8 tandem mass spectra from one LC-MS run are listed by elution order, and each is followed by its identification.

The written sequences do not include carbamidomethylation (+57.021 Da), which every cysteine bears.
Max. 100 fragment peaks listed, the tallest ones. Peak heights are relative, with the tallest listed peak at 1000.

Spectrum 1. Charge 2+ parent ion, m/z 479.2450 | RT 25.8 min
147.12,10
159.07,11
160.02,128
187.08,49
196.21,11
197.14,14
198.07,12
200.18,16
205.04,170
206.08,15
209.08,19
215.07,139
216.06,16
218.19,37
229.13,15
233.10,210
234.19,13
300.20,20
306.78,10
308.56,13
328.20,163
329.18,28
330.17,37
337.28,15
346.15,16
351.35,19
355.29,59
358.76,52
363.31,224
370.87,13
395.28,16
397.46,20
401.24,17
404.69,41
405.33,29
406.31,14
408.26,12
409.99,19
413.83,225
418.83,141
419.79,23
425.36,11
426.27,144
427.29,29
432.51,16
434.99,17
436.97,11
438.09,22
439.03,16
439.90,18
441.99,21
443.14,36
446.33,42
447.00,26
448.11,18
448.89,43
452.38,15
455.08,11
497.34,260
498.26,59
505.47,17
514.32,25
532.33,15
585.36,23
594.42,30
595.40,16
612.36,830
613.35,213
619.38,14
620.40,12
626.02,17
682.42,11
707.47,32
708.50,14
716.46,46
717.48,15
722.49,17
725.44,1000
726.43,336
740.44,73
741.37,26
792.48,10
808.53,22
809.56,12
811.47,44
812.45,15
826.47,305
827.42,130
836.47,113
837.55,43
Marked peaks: 218.19 (y2 +AK) | 355.29 (y3 +H) | 426.27 (y4 +A) | 497.34 (y5 +A) | 612.36 (y6 +D) | 725.44 (y7 +I) | 363.31 (y7^2+) | 826.47 (y8 +T) | 413.83 (y8^2+) | 233.10 (b2 +MT) | 740.44 (b7) | 811.47 (b8 +A) | 594.42 (y6-H2O) | 707.47 (y7-H2O) | 808.53 (y8-H2O) | 215.07 (b2-H2O) | 328.20 (b3-H2O) | 443.14 (b4-H2O) | 514.32 (b5-H2O) | 585.36 (b6-H2O) | 205.04 (a2) | 427.29 (y4 13C) | 498.26 (y5 13C) | 613.35 (y6 13C) | 708.50 (y7-H2O 13C) | 726.43 (y7 13C) | 741.37 (b7 13C) | 809.56 (y8-H2O 13C) | 812.45 (b8 13C) | 827.42 (y8 13C)
Putative peptide: MTIDAAHAK
Estimated confidence: 99%
Runners-up: -
Modified residues: none | Molecular formula: C40H68N12O13S | Calculated monoisotopic mass: 956.4750 Da | Taxon: Mesomycoplasma hyopneumoniae | Neutral mass: 956.475 Da

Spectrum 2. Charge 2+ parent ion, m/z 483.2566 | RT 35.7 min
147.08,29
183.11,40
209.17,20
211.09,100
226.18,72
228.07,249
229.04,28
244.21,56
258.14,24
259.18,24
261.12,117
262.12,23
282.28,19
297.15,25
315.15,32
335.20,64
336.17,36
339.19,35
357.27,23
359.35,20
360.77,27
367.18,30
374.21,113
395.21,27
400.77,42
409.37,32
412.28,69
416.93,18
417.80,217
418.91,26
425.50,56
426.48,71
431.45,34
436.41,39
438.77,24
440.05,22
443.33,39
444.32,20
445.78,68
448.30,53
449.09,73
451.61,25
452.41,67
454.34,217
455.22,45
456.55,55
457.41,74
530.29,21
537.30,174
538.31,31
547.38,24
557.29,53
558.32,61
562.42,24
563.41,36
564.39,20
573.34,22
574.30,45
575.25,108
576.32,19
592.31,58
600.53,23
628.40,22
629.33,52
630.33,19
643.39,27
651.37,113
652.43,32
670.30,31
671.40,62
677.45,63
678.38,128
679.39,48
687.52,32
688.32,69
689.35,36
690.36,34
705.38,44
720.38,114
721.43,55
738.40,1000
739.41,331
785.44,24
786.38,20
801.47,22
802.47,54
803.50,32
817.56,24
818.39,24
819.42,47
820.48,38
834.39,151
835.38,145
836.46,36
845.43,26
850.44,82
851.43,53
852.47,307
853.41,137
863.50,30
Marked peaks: 147.08 (y1 +K) | 261.12 (y2 +N) | 374.21 (y3 +L) | 537.30 (y4 +Y) | 651.37 (y5 +N) | 738.40 (y6 +S) | 852.47 (y7 +N) | 228.07 (b2 +IN) | 315.15 (b3 +S) | 592.31 (b5 +NY) | 705.38 (b6 +L) | 819.42 (b7 +N) | 720.38 (y6-H2O) | 834.39 (y7-H2O) | 417.80 (y7-H2O^2+) | 211.09 (b2-NH3) | 297.15 (b3-H2O) | 574.30 (b5-H2O) | 575.25 (b5-NH3) | 688.32 (b6-NH3) | 801.47 (b7-H2O) | 538.31 (y4 13C) | 576.32 (b5-NH3 13C) | 652.43 (y5 13C) | 689.35 (b6-NH3 13C) | 739.41 (y6 13C) | 853.41 (y7 13C)
Putative peptide: INSNYLNK
Estimated confidence: 99%
Runners-up: -
Modified residues: none | Molecular formula: C42H68N12O14 | Calculated monoisotopic mass: 964.4978 Da | Taxon: Mesomycoplasma hyopneumoniae | Neutral mass: 964.499 Da

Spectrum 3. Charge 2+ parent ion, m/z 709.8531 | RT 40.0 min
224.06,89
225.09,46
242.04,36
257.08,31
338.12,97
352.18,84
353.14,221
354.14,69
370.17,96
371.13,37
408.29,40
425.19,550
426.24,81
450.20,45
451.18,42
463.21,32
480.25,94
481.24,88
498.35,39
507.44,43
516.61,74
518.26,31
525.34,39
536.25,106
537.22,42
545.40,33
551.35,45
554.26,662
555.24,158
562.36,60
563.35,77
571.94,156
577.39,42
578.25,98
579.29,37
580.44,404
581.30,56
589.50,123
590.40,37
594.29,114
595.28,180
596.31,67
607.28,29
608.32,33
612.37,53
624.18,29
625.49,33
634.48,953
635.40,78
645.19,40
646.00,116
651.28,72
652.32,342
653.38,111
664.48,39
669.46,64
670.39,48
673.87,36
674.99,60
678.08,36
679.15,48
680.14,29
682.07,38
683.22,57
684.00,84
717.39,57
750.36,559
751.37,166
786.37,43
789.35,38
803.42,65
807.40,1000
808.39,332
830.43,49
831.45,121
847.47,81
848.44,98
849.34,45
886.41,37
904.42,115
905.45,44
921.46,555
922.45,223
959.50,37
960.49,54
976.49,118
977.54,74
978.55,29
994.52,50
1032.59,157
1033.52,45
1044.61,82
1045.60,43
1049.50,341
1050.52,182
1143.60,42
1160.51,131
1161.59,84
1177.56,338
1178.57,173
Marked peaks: 338.12 (y2 +YR) | 425.19 (y3 +S) | 554.26 (y4 +E) | 750.36 (y6 +PV) | 807.40 (y7 +G) | 921.46 (y8 +N) | 1049.50 (y9 +Q) | 1177.56 (y10 +Q) | 589.50 (y10^2+) | 646.00 (y11^2+ +L) | 370.17 (b3 +QLQ) | 498.35 (b4 +Q) | 612.37 (b5 +N) | 669.46 (b6 +G) | 994.52 (b9 +PVE) | 408.29 (y3-NH3) | 536.25 (y4-H2O) | 789.35 (y7-H2O) | 904.42 (y8-NH3) | 1160.51 (y10-NH3) | 580.44 (y10-H2O^2+) | 224.06 (b2-H2O) | 352.18 (b3-H2O) | 353.14 (b3-NH3) | 480.25 (b4-H2O) | 594.29 (b5-H2O) | 595.28 (b5-NH3) | 651.28 (b6-H2O) | 652.32 (b6-NH3) | 847.47 (b8-H2O) | 848.44 (b8-NH3) | 976.49 (b9-H2O) | 354.14 (b3-NH3 13C) | 426.24 (y3 13C) | 555.24 (y4 13C) | 596.31 (b5-NH3 13C) | 751.37 (y6 13C) | 808.39 (y7 13C) | 849.34 (b8-NH3 13C) | 905.45 (y8-NH3 13C) | 922.45 (y8 13C) | 1050.52 (y9 13C) | 1161.59 (y10-NH3 13C) | 1178.57 (y10 13C)
Putative peptide: QLQQNGPVESYR
Estimated confidence: 99%
Runners-up: -
Modified residues: none | Molecular formula: C60H95N19O21 | Calculated monoisotopic mass: 1417.6950 Da | Taxon: Mesomycoplasma hyopneumoniae | Neutral mass: 1417.692 Da

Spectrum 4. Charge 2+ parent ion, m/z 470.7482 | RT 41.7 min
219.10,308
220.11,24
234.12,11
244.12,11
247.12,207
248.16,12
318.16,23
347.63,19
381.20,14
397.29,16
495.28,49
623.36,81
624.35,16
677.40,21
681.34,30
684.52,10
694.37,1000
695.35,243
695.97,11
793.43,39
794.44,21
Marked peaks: 234.12 (y2 +SK) | 381.20 (y3 +F) | 495.28 (y4 +N) | 623.36 (y5 +Q) | 694.37 (y6 +A) | 793.43 (y7 +V) | 247.12 (b2 +FV) | 318.16 (b3 +A) | 794.44 (b7) | 677.40 (y6-NH3) | 219.10 (a2) | 624.35 (y5 13C) | 695.35 (y6 13C)
Putative peptide: FVAQNFSK
Estimated confidence: 99%
Runners-up: -
Modified residues: none | Molecular formula: C44H65N11O12 | Calculated monoisotopic mass: 939.4814 Da | Taxon: Mesomycoplasma hyopneumoniae | Neutral mass: 939.482 Da

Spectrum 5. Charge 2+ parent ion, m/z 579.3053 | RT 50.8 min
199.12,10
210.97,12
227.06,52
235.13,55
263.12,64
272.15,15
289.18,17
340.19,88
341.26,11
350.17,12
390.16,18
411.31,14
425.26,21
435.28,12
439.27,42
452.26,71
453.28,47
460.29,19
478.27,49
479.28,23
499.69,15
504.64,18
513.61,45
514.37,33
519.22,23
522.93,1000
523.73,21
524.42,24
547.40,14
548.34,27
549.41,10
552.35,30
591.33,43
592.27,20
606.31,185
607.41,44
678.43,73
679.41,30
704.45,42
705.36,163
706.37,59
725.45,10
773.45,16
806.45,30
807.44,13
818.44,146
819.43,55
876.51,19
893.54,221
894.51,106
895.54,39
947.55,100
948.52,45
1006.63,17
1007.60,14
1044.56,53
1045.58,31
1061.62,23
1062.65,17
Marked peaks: 519.22 (y4) | 606.31 (y5 +S) | 705.36 (y6 +V) | 818.44 (y7 +L) | 947.55 (y8 +E) | 1044.56 (y9 +P) | 522.93 (y9^2+) | 340.19 (b3 +IPE) | 453.28 (b4 +L) | 552.35 (b5 +V) | 425.26 (a4) | 524.42 (a5) | 607.41 (y5 13C) | 706.37 (y6 13C) | 819.43 (y7 13C) | 948.52 (y8 13C) | 1045.58 (y9 13C)
Putative peptide: IPELVSENEK
Estimated confidence: 99%
Runners-up: -
Modified residues: none | Molecular formula: C50H84N12O19 | Calculated monoisotopic mass: 1156.5976 Da | Taxon: Mesomycoplasma hyopneumoniae | Neutral mass: 1156.596 Da

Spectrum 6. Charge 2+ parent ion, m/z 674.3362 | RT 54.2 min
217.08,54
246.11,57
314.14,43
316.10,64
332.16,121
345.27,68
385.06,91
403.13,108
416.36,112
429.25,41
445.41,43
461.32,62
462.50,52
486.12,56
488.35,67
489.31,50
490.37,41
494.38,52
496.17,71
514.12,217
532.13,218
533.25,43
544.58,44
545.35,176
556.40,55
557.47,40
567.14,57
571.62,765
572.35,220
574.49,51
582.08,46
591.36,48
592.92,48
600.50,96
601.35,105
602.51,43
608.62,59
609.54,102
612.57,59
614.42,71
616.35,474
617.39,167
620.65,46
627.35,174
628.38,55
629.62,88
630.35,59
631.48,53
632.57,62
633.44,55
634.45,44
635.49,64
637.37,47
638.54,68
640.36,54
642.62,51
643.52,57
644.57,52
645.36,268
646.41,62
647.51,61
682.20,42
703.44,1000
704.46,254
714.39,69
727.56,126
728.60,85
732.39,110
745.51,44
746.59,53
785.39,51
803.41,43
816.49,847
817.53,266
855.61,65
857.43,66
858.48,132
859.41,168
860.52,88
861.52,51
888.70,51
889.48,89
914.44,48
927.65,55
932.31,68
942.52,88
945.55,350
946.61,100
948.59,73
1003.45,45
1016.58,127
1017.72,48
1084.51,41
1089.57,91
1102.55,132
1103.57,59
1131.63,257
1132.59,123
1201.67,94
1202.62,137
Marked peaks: 345.27 (y3 +VVK) | 416.36 (y4 +A) | 545.35 (y5 +E) | 616.35 (y6 +A) | 703.44 (y7 +S) | 816.49 (y8 +L) | 945.55 (y9 +E) | 1016.58 (y10 +A) | 1131.63 (y11 +D) | 217.08 (b2 +SE) | 332.16 (b3 +D) | 403.13 (b4 +A) | 532.13 (b5 +E) | 645.36 (b6 +L) | 732.39 (b7 +S) | 803.41 (b8 +A) | 1003.45 (b10 +EA) | 1102.55 (b11 +V) | 1201.67 (b12 +V) | 314.14 (b3-H2O) | 514.12 (b5-H2O) | 627.35 (b6-H2O) | 714.39 (b7-H2O) | 785.39 (b8-H2O) | 914.44 (b9-H2O) | 1084.51 (b11-H2O) | 533.25 (b5 13C) | 617.39 (y6 13C) | 628.38 (b6-H2O 13C) | 646.41 (b6 13C) | 704.46 (y7 13C) | 817.53 (y8 13C) | 946.61 (y9 13C) | 1017.72 (y10 13C) | 1103.57 (b11 13C) | 1132.59 (y11 13C)
Putative peptide: SEDAELSAEAVVK
Estimated confidence: 99%
Runners-up: -
Modified residues: none | Molecular formula: C56H94N14O24 | Calculated monoisotopic mass: 1346.6565 Da | Taxon: Mesomycoplasma hyopneumoniae | Neutral mass: 1346.658 Da

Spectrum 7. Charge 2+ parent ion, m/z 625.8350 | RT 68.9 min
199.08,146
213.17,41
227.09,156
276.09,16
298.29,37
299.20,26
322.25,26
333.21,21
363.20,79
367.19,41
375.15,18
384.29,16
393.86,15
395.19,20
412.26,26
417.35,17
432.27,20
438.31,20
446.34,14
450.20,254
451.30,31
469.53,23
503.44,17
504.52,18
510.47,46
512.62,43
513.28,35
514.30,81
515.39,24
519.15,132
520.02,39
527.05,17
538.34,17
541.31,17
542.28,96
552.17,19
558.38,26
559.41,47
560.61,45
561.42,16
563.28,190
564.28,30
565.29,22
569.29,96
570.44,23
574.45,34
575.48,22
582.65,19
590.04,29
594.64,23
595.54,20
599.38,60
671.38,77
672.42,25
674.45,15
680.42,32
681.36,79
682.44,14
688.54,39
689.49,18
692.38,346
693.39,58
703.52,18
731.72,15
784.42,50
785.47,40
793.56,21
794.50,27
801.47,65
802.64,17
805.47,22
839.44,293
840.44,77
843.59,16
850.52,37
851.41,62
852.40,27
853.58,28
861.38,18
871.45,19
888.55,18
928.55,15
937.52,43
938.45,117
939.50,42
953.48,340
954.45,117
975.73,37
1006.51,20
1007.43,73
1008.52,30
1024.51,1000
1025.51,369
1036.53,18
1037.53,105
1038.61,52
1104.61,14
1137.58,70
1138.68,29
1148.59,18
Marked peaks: 363.20 (y3 +SEK) | 450.20 (y4 +S) | 563.28 (y5 +I) | 692.38 (y6 +E) | 839.44 (y7 +F) | 953.48 (y8 +N) | 1024.51 (y9 +A) | 1137.58 (y10 +L) | 569.29 (y10^2+) | 227.09 (b2 +LL) | 298.29 (b3 +A) | 412.26 (b4 +N) | 559.41 (b5 +F) | 801.47 (b7 +EI) | 1104.61 (b10 +SSE) | 432.27 (y4-H2O) | 395.19 (b4-NH3) | 542.28 (b5-NH3) | 671.38 (b6-NH3) | 784.42 (b7-NH3) | 199.08 (a2) | 451.30 (y4 13C) | 564.28 (y5 13C) | 672.42 (b6-NH3 13C) | 693.39 (y6 13C) | 802.64 (b7 13C) | 840.44 (y7 13C) | 954.45 (y8 13C) | 1025.51 (y9 13C) | 1138.68 (y10 13C)
Putative peptide: LLANFEISSEK
Estimated confidence: 99%
Runners-up: -
Modified residues: none | Molecular formula: C56H91N13O19 | Calculated monoisotopic mass: 1249.6554 Da | Taxon: Mesomycoplasma hyopneumoniae | Neutral mass: 1249.655 Da

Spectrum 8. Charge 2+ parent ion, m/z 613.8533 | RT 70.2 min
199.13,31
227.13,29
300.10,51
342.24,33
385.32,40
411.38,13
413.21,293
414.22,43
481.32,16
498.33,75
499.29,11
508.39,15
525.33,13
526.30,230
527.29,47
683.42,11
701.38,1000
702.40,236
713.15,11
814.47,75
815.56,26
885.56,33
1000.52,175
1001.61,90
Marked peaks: 701.38 (y6) | 814.47 (y7 +I) | 885.56 (y8 +A) | 1000.52 (y9 +D) | 227.13 (b2 +II) | 342.24 (b3 +D) | 413.21 (b4 +A) | 526.30 (b5 +I) | 683.42 (y6-H2O) | 508.39 (b5-H2O) | 199.13 (a2) | 385.32 (a4) | 498.33 (a5) | 414.22 (b4 13C) | 527.29 (b5 13C) | 702.40 (y6 13C) | 815.56 (y7 13C) | 1001.61 (y9 13C)
Putative peptide: IIDAIPELQSK
Estimated confidence: 90%
Runners-up: -
Modified residues: none | Molecular formula: C55H95N13O18 | Calculated monoisotopic mass: 1225.6918 Da | Taxon: Mesomycoplasma hyopneumoniae | Neutral mass: 1225.692 Da

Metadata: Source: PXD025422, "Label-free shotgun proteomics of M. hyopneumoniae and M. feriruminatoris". The study's record names Mesomycoplasma hyopneumoniae 232 and Mycoplasma feriruminatoris. Whole-proteome label-free shotgun comparison of a slow-growing mycoplasma (M. hyopneumoniae) and a fast-growing one (M. feriruminatoris) to study proteome features linked to growth rate. Cells of each species were grown in their own medium, lysed with urea or SDS buffer, with two biological replicates per condition and species. Conditions of this sample: strain: 232; material: cells; medium: Hayflick medium without glucose with 0.5% sodium pyruvate; time: 48 h growth. The protease used was trypsin. Instrument and fragmentation method: LTQ Orbitrap Velos, CID. Fragment masses are of low resolution, good to about 0.5 m/z.